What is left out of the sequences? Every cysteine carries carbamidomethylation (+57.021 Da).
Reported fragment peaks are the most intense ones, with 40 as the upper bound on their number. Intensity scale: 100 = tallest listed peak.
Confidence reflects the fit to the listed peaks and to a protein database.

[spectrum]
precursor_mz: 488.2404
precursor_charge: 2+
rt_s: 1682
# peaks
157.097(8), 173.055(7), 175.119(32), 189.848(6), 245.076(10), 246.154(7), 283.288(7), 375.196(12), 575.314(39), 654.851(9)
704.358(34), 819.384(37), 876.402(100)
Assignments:
y1: 175.119
y3: 375.196
y5: 575.314
y6: 704.358
y7: 819.384
y8: 876.402
b2: 157.097
int. GD: 173.055
int. DE: 245.076
Candidate: VGDESLAER
Estimated probability: 0.99
Mass error: -0.7 ppm
Bonds covered: 6 of 8
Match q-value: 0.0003
Neutral mass: 974.466 Da
Order not shown by the fragments: S5-L6, A7-E8

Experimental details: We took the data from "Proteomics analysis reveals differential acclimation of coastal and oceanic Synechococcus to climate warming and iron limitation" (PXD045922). Sample details: organism: Synechococcus sp; material: cells; medium: Aquil synthetic seawater. The proteins had been digested by trypsin. Instrument of acquisition: Q Exactive.